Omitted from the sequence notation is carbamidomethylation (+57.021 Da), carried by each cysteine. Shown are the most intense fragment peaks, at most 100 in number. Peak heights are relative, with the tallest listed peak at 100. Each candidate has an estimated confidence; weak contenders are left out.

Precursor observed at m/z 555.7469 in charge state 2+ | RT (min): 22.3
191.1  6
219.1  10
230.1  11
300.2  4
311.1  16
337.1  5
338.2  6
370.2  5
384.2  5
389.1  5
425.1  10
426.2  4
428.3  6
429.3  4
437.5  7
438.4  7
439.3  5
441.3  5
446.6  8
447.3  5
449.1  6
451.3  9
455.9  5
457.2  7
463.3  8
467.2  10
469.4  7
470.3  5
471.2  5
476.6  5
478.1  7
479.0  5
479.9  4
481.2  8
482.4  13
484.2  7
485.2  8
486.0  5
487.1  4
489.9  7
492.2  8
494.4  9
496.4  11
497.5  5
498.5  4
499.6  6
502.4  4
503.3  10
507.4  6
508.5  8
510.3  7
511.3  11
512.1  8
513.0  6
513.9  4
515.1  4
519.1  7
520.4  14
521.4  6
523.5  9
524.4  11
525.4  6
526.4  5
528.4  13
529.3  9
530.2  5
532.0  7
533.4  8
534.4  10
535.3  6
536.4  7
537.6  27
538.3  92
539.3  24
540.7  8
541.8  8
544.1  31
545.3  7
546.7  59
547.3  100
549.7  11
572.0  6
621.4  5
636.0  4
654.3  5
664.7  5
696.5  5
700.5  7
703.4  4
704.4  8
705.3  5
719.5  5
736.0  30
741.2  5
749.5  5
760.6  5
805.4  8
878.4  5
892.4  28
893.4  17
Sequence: AFSTCSSHLT
P(correct): 80%
Next best: AFSTCSSHIT 15%
The sequence fits with Ile and with Leu.
Fragment assignments, assuming the first: a2 (191.1), b2 (219.1), y3 (370.2), b4-H2O (389.1), y4 (457.2), b9 2+ (496.4), y9 2+ (520.4), y5 (544.1), p-H2O 2+ (546.7), b6 (654.3), y6 (704.4), y7 (805.4), b8 (878.4), y8 (892.4), y8 13C (893.4)

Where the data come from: Synthetic tryptic peptides representing human proteins were made in pools of about 1,000 peptides and measured by LC-MS/MS. Runs differ by peptide pool and by fragmentation method (HCD, CID, ETD, EThCD), to build a spectral library for deep-learning spectrum prediction. Sample details: run type: standard; material: synthetic tryptic peptide pool. The instrument was Orbitrap Fusion ETD, and the fragmentation method was CID. Fragment masses are of low resolution, good to about 0.5 m/z. Sample: chemically synthesised peptides.